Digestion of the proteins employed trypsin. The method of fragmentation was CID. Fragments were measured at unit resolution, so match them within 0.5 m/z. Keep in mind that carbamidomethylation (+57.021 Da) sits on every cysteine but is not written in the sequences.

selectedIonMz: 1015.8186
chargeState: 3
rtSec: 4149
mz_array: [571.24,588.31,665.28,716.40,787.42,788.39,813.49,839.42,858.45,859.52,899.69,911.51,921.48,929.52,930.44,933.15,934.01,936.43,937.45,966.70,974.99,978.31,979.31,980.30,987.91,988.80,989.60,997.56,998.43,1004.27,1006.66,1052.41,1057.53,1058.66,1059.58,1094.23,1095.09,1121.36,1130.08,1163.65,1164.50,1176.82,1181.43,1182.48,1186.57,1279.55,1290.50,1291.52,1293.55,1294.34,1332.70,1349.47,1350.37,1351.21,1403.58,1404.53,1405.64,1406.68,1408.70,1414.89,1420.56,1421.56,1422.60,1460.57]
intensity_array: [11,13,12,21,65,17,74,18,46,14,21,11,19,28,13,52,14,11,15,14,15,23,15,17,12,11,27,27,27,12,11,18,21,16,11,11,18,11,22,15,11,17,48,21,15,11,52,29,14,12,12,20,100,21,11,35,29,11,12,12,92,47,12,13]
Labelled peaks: 588.31 [y5] | 716.40 [y6 +Q] | 787.42 [y7 +A] | 858.45 [y8 +A] | 929.52 [y9 +A] | 1057.53 [y11 +GA] | 1186.57 [y12 +E] | 813.49 [y16++] | 933.15 [y19++ +PAA] | 997.56 [y20++ +E] | 1176.82 [y24++] | 937.45 [b9] | 1052.41 [b10 +D] | 1181.43 [b11 +E] | 1349.47 [b13 +PA] | 1420.56 [b14 +A] | 1130.08 [b23++] | 1293.55 [b26++ +AQQ] | 1350.37 [b27++ +I] | 1414.89 [b28++ +E] | 571.24 [y5-NH3] | 911.51 [y9-H2O] | 1403.58 [b14-NH3] | 921.48 [b18-H2O++] | 788.39 [y7 iso1] | 859.52 [y8 iso1] | 1058.66 [y11 iso1] | 1182.48 [b11 iso1] | 1421.56 [b14 iso1]
Interpretation: VNEFGFGGEDEPAAPQTLEGAAAAQQIEAK (prob. 90%)
Mods: none; Molecular formula: C132H201N35O48; Cleavages seen: 16 of 29; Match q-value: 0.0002; Measured neutral mass: 3044.434 Da; Order taken from the database: V1-F6, G7-E9, P12-A13, P15-L18, G20-A21, A29-K30